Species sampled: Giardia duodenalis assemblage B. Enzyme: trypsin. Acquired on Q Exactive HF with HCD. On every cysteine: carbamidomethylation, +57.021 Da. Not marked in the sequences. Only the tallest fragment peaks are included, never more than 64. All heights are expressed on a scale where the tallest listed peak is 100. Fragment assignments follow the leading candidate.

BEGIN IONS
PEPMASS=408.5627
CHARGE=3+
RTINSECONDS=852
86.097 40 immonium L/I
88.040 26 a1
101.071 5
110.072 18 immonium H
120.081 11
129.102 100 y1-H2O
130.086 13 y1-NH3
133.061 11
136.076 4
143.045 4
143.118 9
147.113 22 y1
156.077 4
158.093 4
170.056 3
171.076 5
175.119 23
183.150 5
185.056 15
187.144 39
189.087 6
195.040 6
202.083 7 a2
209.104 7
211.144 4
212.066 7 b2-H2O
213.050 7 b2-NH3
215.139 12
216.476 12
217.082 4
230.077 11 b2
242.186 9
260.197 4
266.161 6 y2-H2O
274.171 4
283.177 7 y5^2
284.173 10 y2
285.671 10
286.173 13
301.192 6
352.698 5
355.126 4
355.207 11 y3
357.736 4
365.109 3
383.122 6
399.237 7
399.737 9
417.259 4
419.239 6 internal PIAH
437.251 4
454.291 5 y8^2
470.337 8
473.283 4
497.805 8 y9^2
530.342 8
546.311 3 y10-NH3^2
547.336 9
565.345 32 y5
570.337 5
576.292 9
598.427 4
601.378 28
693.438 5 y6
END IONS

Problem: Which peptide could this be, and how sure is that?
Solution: DNSTLKPIAHK, high

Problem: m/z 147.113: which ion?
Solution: The ion y1 gives the peak at m/z 147.113; it corresponds to the last residue (K), charge 1+.

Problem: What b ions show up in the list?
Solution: b2.

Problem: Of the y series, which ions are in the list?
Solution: y1, y2, y3, y5, y6, y8 and y9.

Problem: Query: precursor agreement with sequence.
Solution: The computed m/z is 408.5629; the error is therefore -0.6 ppm.